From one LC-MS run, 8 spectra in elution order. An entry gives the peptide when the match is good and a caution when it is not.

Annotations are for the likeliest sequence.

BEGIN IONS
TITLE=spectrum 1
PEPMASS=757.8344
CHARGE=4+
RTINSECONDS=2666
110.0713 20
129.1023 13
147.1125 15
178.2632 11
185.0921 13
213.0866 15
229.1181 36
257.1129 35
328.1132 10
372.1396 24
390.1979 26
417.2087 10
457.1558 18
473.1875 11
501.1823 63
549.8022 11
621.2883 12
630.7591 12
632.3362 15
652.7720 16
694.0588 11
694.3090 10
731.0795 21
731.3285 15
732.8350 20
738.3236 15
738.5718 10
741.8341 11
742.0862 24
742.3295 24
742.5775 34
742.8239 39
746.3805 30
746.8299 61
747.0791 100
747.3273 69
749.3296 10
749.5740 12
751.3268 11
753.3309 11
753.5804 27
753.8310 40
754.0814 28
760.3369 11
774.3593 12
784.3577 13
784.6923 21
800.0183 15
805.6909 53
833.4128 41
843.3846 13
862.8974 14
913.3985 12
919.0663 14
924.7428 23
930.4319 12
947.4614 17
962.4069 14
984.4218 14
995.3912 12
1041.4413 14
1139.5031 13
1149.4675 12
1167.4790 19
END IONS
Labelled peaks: imm H = 110.0713, y1-18 = 129.1023, y1 = 147.1125, a2 = 229.1181, b2 = 257.1129, b3 = 372.1396, y3 = 390.1979, y7^2+ = 417.2087, a4 = 473.1875, b4 = 501.1823, y16^3+ = 621.2883, y5 = 632.3362, b11^2+ = 652.7720, y13^2+ = 732.8350, precursor-64^4+ = 741.8341, precursor-64^4+ iso1 = 742.0862, y6 = 746.3805, b6 = 751.3268, precursor-18^4+ = 753.3309, precursor-17^4+ = 753.5804, precursor-17^4+ iso1 = 753.8310, precursor-17^4+ iso2 = 754.0814, y21^3+ = 805.6909, y7 = 833.4128, y22^3+ = 843.3846, y15^2+ = 862.8974, y24^3+ = 924.7428, y8-17 = 930.4319, y8 = 947.4614, b17^2+ = 984.4218, b8 = 995.3912, b18^2+ = 1041.4413, y20^2+ = 1139.5031, b10-18 = 1149.4675, b10 = 1167.4790
Possible identities:
#1 (+26.02)-TEDEIHEDTAHLM(+15.99)TTSNNNSNNKNEK, 0.85
#2 other, 0.15
Precursor mass error: -0.9 ppm; Cleavages seen: 16 of 25; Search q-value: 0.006; Source protein: Shugoshin (SGO1, Q08490); Residues: 450-475

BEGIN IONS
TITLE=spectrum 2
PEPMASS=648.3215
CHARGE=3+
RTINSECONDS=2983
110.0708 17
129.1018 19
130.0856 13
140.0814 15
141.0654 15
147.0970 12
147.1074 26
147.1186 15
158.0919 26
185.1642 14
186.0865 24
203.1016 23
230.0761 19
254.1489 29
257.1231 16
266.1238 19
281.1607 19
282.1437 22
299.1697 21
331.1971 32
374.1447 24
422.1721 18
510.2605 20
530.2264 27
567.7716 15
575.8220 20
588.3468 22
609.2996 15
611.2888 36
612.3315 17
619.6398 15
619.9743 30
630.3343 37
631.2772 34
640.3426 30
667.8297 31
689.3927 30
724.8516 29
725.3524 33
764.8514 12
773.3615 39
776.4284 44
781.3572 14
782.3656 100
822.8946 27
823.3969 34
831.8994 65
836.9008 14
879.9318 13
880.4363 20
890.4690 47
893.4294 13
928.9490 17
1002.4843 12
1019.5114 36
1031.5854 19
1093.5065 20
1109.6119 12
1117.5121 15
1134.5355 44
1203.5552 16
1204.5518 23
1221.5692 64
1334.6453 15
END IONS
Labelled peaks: y1-18 = 129.1018, y1-17 = 130.0856, a2 = 158.0919, b2 = 186.0865, internal TT = 203.1016, b3-18 = 281.1607, b3-17 = 282.1437, b3 = 299.1697, y3 = 331.1971, y9^2+ = 510.2605, y10^2+ = 567.7716, y5 = 588.3468, b6 = 609.2996, y11^2+ = 611.2888, y12^2+ = 667.8297, y6 = 689.3927, y13^2+ = 724.8516, y13^2+ iso1 = 725.3524, y14-17^2+ = 764.8514, y14^2+ = 773.3615, y7 = 776.4284, y15^2+ = 822.8946, y15^2+ iso1 = 823.3969, y8 = 890.4690, y9-17 = 1002.4843, y9 = 1019.5114, y10-17 = 1117.5121, y10 = 1134.5355, y11-18 = 1203.5552, y11-17 = 1204.5518, y11 = 1221.5692, y12 = 1334.6453
Possible identities:
#1 NAIVN(-17.03)NLSDENSTTRPSK, 0.70
#2 NAIVNN(-17.03)LSDENSTTRPSK, 0.05
#3 other, 0.25
Localization is not certain.

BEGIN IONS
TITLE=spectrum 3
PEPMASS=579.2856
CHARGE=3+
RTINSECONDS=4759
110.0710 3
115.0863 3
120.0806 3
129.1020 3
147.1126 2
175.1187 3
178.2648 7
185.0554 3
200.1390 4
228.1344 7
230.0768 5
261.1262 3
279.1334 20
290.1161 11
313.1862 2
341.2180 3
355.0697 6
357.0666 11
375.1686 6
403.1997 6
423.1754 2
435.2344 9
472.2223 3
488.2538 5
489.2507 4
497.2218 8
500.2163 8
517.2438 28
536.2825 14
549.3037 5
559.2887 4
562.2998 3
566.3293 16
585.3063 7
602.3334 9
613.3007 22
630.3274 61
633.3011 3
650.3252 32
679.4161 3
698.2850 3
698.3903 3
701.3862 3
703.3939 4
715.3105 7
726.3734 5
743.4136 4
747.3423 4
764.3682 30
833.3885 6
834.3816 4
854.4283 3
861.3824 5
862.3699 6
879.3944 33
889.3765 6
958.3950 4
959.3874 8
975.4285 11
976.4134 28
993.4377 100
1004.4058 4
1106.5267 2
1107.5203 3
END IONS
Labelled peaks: a2 = 115.0863, internal LN-28 = 200.1390, internal LN = 228.1344, internal ND = 230.0768, internal M(+15.99)L = 261.1262, y2 = 279.1334, b3 = 290.1161, internal LNL = 341.2180, internal M(+15.99)LN = 375.1686, b4 = 403.1997, y3 = 435.2344, internal M(+15.99)LNL = 488.2538, a5 = 489.2507, y8^2+ = 497.2218, b5-17 = 500.2163, b5 = 517.2438, y4 = 536.2825, b6-64 = 566.3293, a6 = 602.3334, b6-17 = 613.3007, b6 = 630.3274, y5-17 = 633.3011, y5 = 650.3252, b7-64 = 679.4161, b7 = 743.4136, y6-17 = 747.3423, y6 = 764.3682, y7-18 = 861.3824, y7-17 = 862.3699, y7 = 879.3944, y8-18 = 975.4285, y8-17 = 976.4134, y8 = 993.4377, y9 = 1106.5267, y9 iso1 = 1107.5203
Possible identities:
#1 AAM(+15.99)LNLINDNNTRPY, 0.99
Formula: C73H118N22O25S; Precursor mass error: -0.5 ppm; Cleavages seen: 11 of 14; Source protein: Condensin complex subunit 3 (YCG1, Q06680); Residues: 225-239; Specificity: one end was not made by the enzyme

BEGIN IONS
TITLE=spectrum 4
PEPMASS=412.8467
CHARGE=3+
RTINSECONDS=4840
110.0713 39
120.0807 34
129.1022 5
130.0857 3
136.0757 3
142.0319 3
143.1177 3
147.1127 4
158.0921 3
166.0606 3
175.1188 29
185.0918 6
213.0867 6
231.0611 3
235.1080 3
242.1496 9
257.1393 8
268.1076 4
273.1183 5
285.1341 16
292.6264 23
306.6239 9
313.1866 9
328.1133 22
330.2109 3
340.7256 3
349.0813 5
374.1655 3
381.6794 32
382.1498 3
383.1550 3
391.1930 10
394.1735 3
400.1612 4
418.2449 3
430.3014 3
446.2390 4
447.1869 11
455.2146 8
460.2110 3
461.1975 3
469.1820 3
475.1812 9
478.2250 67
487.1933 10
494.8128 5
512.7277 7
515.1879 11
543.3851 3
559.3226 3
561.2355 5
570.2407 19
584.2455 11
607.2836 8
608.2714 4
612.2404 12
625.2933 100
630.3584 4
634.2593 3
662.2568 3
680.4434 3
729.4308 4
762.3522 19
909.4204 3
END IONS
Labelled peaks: imm H = 110.0713, imm F = 120.0807, y1-17 = 158.0921, y1 = 175.1188, a2 = 185.0918, b2 = 213.0867, internal DD = 231.0611, internal FS = 235.1080, internal FH-28 = 257.1393, y2-17 = 273.1183, internal FH = 285.1341, b5^2+ = 306.6239, b3 = 328.1133, y3-17 = 374.1655, y6^2+ = 381.6794, y3 = 391.1930, internal DFH = 400.1612, a4 = 447.1869, y7^2+ = 455.2146, y4-18 = 460.2110, y4-17 = 461.1975, b4 = 475.1812, y4 = 478.2250, y8^2+ = 512.7277, internal DDFH = 515.1879, y9-18^2+ = 561.2355, y9^2+ = 570.2407, a5 = 584.2455, y5-18 = 607.2836, y5-17 = 608.2714, b5 = 612.2404, y5 = 625.2933, y6 = 762.3522, y7 = 909.4204
Possible identities:
#1 PDDFHFSTDR, 0.99
Formula: C54H73N15O19; Precursor mass error: -2.0 ppm; Cleavages seen: 8 of 9; Source protein: Condensin complex subunit 2 (BRN1, P38170); Residues: 499-508; Specificity: one end was not made by the enzyme

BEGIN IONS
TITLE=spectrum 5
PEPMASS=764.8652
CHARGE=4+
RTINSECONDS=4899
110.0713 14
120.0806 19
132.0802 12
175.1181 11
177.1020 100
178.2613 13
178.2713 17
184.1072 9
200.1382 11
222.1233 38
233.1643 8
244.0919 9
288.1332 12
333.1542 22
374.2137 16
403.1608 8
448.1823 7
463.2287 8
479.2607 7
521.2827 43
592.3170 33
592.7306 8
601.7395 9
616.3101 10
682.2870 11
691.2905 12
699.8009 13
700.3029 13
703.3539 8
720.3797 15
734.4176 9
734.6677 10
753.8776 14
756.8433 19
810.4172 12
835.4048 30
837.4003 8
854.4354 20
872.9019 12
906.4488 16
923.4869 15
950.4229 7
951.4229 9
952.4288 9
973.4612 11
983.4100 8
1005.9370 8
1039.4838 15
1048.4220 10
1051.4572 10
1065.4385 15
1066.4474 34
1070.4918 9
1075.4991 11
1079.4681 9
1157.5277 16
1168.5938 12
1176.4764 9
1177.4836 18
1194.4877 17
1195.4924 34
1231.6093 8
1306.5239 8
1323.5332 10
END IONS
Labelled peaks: imm H = 110.0713, imm F = 120.0806, y1 = 175.1181, a2 = 184.1072, y3 = 374.2137, b5 = 479.2607, y4 = 521.2827, y5 = 592.3170, y6-17 = 703.3539, y6 = 720.3797, b8 = 734.4176, y7 = 835.4048, y17^2+ = 872.9019, y8 = 906.4488, b20-18^2+ = 973.4612, b21^2+ = 1039.4838
Possible identities:
#1 NPPGILAAM(+15.99)NDSIATAHADSNAADQAFAQR as its M+2 isotope, 0.90
Formula: C127H200N40O46S; Cleavages seen: 11 of 29; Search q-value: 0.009; Source protein: Myosin-3 (MYO3, P36006); Residues: 475-504

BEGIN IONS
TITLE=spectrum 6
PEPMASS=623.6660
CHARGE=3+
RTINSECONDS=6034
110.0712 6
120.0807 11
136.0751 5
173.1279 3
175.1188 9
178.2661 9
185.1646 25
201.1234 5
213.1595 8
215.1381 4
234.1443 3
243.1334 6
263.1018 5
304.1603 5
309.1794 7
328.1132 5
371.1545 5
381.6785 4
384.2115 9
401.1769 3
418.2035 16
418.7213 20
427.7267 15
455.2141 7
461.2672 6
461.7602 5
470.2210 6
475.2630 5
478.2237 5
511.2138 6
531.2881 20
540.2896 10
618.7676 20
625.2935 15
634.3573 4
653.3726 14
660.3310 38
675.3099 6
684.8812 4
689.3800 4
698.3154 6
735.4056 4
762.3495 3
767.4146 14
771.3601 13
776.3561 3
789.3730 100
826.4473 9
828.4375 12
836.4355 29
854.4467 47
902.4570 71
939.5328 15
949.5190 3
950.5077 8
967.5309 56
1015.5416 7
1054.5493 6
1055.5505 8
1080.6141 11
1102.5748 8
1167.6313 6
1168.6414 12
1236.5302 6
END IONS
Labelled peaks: internal SL-28 = 173.1279, y1 = 175.1188, internal SL = 201.1234, internal IE-28 = 215.1381, internal IE = 243.1334, y2 = 304.1603, b6^2+ = 384.2115, y3-17 = 401.1769, y3 = 418.2035, b7-18^2+ = 418.7213, b7^2+ = 427.7267, b8-18^2+ = 475.2630, y4 = 531.2881, b4 = 540.2896, b5 = 653.3726, y5 = 660.3310, b6 = 767.4146, y6-18 = 771.3601, y6 = 789.3730, a7 = 826.4473, b7-18 = 836.4355, b7 = 854.4467, y7 = 902.4570, a8 = 939.5328, b8-18 = 949.5190, b8-17 = 950.5077, b8 = 967.5309, y8 = 1015.5416, b9 = 1080.6141, y9 = 1102.5748
Possible identities:
#1 (+42.01)-LRNNLNSLIEEINER, 0.80
#2 other, 0.20

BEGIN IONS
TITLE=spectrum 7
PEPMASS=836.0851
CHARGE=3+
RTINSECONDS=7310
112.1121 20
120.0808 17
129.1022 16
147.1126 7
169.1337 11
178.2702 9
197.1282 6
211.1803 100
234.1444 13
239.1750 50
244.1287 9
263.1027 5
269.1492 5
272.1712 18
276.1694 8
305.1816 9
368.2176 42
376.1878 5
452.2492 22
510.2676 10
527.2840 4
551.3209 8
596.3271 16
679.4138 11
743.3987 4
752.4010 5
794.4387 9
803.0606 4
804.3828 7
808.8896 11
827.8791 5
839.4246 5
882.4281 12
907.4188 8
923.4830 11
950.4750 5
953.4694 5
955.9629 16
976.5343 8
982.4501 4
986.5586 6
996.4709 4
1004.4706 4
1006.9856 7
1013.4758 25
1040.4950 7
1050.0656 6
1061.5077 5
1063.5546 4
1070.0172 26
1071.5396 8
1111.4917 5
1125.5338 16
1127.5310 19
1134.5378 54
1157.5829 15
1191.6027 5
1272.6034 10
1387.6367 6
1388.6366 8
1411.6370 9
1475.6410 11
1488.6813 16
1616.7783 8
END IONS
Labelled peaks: imm F = 120.0808, y1-18 = 129.1022, y1 = 147.1126, a2 = 211.1803, y2 = 234.1444, b2 = 239.1750, internal DK = 244.1287, internal DF = 263.1027, internal FK = 276.1694, y3 = 305.1816, b3 = 368.2176, internal IDF = 376.1878, y4 = 452.2492, y5 = 551.3209, b5 = 596.3271, y6 = 679.4138, b6 = 743.3987, y7 = 794.4387, y14^2+ = 808.8896, y15^2+ = 882.4281, y8 = 923.4830, y16^2+ = 955.9629, y17-18^2+ = 1004.4706, y17^2+ = 1013.4758, y18-17^2+ = 1061.5077, y18^2+ = 1070.0172, y19-18^2+ = 1125.5338, y19^2+ = 1134.5378, y10 = 1157.5829, y11 = 1272.6034, y12 = 1387.6367, y12 iso1 = 1388.6366, y13 = 1488.6813, y14 = 1616.7783
Possible identities:
#1 (+26.02)-VLEIDFFKTDDSFEDKVFASK, 0.80
#2 other, 0.20

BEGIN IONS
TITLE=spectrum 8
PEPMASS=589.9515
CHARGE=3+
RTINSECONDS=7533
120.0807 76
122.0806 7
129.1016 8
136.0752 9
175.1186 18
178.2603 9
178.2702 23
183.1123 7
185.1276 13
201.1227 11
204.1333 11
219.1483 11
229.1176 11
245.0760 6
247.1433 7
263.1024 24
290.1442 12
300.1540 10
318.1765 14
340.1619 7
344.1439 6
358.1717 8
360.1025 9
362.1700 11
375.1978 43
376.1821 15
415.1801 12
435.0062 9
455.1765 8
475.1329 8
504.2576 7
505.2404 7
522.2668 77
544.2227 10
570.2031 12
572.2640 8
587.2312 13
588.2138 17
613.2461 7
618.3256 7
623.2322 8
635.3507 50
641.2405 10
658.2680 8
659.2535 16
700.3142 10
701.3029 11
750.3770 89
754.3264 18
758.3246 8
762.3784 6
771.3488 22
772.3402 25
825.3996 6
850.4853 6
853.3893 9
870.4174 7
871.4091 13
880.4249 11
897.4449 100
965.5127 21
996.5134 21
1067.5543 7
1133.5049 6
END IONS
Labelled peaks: imm F = 120.0807, y1-18 = 129.1016, internal LA = 185.1276, a2 = 201.1227, y2 = 204.1333, internal VF-28 = 219.1483, b2 = 229.1176, internal N(+0.98)E = 245.0760, internal VF = 247.1433, internal FD = 263.1024, internal DLA = 300.1540, y3 = 318.1765, internal DDL = 344.1439, y4-17 = 358.1717, internal N(+0.98)ED = 360.1025, internal VFD = 362.1700, y4 = 375.1978, internal DDLA = 415.1801, b4-18 = 455.1765, internal N(+0.98)EDD = 475.1329, y5-17 = 505.2404, y5 = 522.2668, b5-18 = 570.2031, b5 = 588.2138, y6-17 = 618.3256, y6 = 635.3507, b6 = 701.3029, y7 = 750.3770, b7-18 = 754.3264, b7 = 772.3402, b8-18 = 853.3893, b8 = 871.4091, y8-17 = 880.4249, y8 = 897.4449, y9 = 996.5134, y10 = 1067.5543, b10 = 1133.5049
Possible identities:
#1 LN(+0.98)EDDLAVFDLFGNGK, 0.98
Formula: C79H118N18O28; Precursor mass error: -2.0 ppm; Cleavages seen: 11 of 15; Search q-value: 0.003; Source protein: Shugoshin (SGO1, Q08490); Residues: 562-577

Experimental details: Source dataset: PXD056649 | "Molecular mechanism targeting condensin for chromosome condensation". Material from Saccharomyces cerevisiae was analysed. Crosslinking mass spectrometry of recombinant budding yeast proteins to map how the shugoshin Sgo1 binds the condensin subunit Ycg1. Full-length Sgo1 with the condensin holo-complex, and an Sgo1 fragment (350-590) with a Ycg1-Brn1 subcomplex, were crosslinked with BS3 or EDC and the crosslinked bands were digested and analysed. Purified proteins crosslinked with BS3 (or EDC/NHS), resolved by SDS-PAGE, bands reduced, alkylated, digested with GluC plus trypsin or trypsin only; EASY-Spray 50 cm C18 nanoLC, Orbitrap Fusion Lumos, high/high MS and MS2 in Orbitrap. Sample details: material: recombinant Sgo1 (350-590) with Ycg1 (6-932, delta 499-555)-Brn1 (384-529); treatment: BS3 crosslinking; extract: gel band, trypsin digest. Protease for the digest: trypsin. The spectra were recorded on Orbitrap Fusion Lumos.